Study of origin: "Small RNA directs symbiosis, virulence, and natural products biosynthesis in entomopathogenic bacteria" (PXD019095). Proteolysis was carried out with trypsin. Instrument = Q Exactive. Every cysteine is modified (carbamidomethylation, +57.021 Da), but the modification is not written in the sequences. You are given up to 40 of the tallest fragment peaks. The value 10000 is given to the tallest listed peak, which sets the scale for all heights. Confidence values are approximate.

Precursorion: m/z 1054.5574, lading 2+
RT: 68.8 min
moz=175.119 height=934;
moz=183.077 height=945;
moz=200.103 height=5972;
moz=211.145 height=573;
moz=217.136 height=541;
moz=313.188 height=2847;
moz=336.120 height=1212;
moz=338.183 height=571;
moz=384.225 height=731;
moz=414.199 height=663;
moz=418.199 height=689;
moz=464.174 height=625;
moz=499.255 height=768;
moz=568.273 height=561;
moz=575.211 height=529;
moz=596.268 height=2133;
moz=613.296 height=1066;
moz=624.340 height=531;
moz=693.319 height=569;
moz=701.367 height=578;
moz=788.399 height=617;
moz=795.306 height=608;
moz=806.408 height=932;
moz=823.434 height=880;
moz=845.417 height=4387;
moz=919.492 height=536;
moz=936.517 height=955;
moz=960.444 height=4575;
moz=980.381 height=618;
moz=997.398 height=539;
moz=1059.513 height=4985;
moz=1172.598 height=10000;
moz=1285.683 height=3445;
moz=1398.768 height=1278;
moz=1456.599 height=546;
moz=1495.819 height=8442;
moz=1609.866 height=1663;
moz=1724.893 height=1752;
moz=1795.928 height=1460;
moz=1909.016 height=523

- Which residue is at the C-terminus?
  Arginine, written R.

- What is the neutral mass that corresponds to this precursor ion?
  2107.100 Da. Working: subtract the proton mass 1.00728 from the m/z, then multiply by 2.

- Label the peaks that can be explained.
  175.119  y1 +R
338.183  y2 +Y
701.367  y5 +SYL
788.399  y6 +S
845.417  y7 +G
960.444  y8 +D
1059.513  y9 +V
1172.598  y10 +L
1285.683  y11 +I
1398.768  y12 +L
1495.819  y13 +P
1609.866  y14 +N
1724.893  y15 +D
1795.928  y16 +A
1909.016  y17 +I
200.103  b2 +AQ
313.188  b3 +I
384.225  b4 +A
499.255  b5 +D
613.296  b6 +N
823.434  b8 +PL
936.517  b9 +I
183.077  b2-NH3
596.268  b6-NH3
693.319  b7-NH3
806.408  b8-NH3
919.492  b9-NH3
211.145  internal PL
414.199  internal IADN

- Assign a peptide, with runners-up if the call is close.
  AQIADNPLILVDGSSYLYR 99%

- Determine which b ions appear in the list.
  b2, b3, b4, b5, b6, b8 and b9.

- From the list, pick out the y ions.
  y1, y2, y5, y6, y7, y8, y9, y10, y11, y12, y13, y14, y15, y16 and y17.